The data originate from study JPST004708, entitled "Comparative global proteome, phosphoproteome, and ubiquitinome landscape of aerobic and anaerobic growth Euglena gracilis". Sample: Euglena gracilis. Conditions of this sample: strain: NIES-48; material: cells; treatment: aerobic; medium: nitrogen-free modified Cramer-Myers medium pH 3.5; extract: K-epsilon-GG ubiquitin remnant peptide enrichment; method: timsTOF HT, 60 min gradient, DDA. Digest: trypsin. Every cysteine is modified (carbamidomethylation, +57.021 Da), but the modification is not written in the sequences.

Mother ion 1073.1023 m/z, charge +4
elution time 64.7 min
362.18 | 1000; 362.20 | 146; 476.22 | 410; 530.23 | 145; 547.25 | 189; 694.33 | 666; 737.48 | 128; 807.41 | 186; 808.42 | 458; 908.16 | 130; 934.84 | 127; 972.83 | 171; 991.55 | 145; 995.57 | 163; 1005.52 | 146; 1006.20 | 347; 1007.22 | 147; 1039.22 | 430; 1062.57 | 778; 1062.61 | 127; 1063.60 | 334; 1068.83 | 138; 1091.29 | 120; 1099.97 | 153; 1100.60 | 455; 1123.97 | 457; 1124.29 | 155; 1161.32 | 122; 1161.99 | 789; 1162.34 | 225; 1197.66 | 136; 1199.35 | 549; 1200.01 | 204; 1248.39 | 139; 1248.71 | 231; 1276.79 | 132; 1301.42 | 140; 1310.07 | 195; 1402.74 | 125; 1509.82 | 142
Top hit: QPEAEGKIRGTLLLSLAFMEALTIYGLVVALAIIFANPFV 0.60 / something else 0.40
Neutral mass: 4288.380 Da
Explained peaks: 362.18 -> b_7-NH3++, 362.20 -> y_3+, 694.33 -> y_6+, 807.41 -> y_7+, 972.83 -> b_27+++, 991.55 -> y_9+, 1062.61 -> b_30+++, 1068.83 -> p-NH3++++, 1123.97 -> b_32+++, 1124.29 -> b_32+++ isotope, 1199.35 -> b_34+++, 1248.39 -> b_35+++, 1248.71 -> b_35+++ isotope, 1310.07 -> b_37+++